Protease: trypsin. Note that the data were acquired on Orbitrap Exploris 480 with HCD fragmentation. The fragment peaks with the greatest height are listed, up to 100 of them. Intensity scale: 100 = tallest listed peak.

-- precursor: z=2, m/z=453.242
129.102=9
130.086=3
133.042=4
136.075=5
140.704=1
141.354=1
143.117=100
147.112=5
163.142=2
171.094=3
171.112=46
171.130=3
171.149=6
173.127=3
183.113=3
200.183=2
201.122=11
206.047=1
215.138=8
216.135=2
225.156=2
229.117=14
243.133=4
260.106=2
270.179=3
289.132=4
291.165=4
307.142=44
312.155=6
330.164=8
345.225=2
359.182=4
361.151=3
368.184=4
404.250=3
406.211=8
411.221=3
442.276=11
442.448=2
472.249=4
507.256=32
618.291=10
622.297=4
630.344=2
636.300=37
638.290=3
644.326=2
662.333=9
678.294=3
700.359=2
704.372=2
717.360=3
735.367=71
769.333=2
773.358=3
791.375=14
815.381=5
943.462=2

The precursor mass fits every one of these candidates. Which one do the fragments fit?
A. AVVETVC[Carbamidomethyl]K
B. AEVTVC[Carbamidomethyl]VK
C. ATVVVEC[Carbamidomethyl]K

(A)
How many b and y ions match? 9 for A, 2 for B and 2 for C.

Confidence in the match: almost certain, 99%
Explained peaks: y1 (147.112), y2 (307.142), y3 (406.211), y4 (507.256), y5 (636.300), y6 (735.367), y6(2+) (368.184), b2 (171.112), b3 (270.179), y1-H2O (129.102), y1-NH3 (130.086), y2-H2O (289.132), y5-H2O (618.291), y6-H2O (717.360), y6-H2O(2+) (359.182), a2 (143.117), TV-CO internal (173.127), TV-H2O internal (183.113), TV internal (201.122), VE internal (229.117), VC[Carbamidomethyl] internal (260.106), VET-H2O internal (312.155), VET internal (330.164), TVC[Carbamidomethyl] internal (361.151), imm(C(cam)) (133.042)